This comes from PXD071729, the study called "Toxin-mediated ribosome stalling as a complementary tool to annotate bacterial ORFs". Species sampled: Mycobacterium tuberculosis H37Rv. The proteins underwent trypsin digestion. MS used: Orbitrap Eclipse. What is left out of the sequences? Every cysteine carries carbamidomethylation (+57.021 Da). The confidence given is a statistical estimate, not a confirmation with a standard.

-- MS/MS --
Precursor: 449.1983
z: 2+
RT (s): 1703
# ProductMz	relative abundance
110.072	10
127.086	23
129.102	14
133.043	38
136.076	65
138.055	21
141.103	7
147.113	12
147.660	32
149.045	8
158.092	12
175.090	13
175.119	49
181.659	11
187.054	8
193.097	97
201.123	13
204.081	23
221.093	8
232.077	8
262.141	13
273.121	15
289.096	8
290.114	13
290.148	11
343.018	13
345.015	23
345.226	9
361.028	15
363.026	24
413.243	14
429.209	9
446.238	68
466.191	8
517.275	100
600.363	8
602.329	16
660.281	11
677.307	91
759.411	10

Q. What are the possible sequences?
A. GYCAGVDR
Confidence: 99%

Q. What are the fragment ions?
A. 133.043 is Imm-C(cam) | 136.076 is Imm-Y | 158.092 is y1-NH3+ | 175.119 is y1+ | 193.097 is a2+ | 204.081 is internal CA-CO | 221.093 is b2+ | 232.077 is internal CA | 273.121 is y2-NH3+ | 289.096 is internal CAG | 290.148 is y2+ | 429.209 is y4-NH3+ | 446.238 is y4+ | 517.275 is y5+ | 660.281 is y6-NH3+ | 677.307 is y6+

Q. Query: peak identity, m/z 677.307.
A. m/z: 677.307 | Ion: y6+ | Description: the last 6 residues (CAGVDR), charge 1+

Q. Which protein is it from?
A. 4-hydroxy-3-methylbut-2-enyl diphosphate reductase 2 (ispH2, P9WKG1), residues 35 to 42.